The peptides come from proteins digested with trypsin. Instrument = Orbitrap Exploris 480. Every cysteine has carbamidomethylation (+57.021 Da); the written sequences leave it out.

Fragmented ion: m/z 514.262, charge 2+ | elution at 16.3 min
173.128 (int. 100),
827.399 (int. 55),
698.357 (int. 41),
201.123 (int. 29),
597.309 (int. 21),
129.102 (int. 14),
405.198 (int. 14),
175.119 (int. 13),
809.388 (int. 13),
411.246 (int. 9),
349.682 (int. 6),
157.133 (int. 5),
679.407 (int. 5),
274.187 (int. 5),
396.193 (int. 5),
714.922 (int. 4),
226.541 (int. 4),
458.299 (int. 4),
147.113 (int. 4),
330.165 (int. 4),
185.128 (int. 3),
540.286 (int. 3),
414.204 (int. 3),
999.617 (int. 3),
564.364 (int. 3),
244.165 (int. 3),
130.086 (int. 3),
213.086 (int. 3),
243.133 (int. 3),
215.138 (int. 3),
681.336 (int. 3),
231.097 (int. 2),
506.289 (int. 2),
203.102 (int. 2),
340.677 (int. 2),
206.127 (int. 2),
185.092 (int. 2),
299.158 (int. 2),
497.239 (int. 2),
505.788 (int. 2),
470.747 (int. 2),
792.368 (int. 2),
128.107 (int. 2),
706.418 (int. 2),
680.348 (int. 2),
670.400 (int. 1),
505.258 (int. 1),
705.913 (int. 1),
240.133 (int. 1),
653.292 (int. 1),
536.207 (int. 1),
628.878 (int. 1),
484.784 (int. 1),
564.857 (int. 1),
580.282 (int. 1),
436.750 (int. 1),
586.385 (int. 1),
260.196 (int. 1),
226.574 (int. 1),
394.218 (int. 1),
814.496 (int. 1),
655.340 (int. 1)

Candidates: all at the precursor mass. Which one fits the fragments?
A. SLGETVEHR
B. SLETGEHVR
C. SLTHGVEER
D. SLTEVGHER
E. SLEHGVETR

B, peptide SLETGEHVR. Totals of matched b and y ions: 6 for A, 13 for B, 5 for C, 7 for D and 8 for E.

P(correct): 99%
Fragment assignments:
| m/z | ion |
|---|---|
| 175.119 | y1 |
| 274.187 | y2 |
| 411.246 | y3 |
| 540.286 | y4 |
| 597.309 | y5 |
| 299.158 | y5++ |
| 698.357 | y6 |
| 349.682 | y6++ |
| 827.399 | y7 |
| 414.204 | y7++ |
| 470.747 | y8++ |
| 201.123 | b2 |
| 330.165 | b3 |
| 394.218 | y3-NH3 |
| 580.282 | y5-NH3 |
| 680.348 | y6-H2O |
| 681.336 | y6-NH3 |
| 340.677 | y6-H2O++ |
| 809.388 | y7-H2O |
| 405.198 | y7-H2O++ |
| 173.128 | a2 |
| 505.258 | prec-H2O++ |
| 203.102 | int ET-CO |
| 213.086 | int ET-H2O |
| 215.138 | int LE-CO |
| 231.097 | int ET |
| 243.133 | int LE |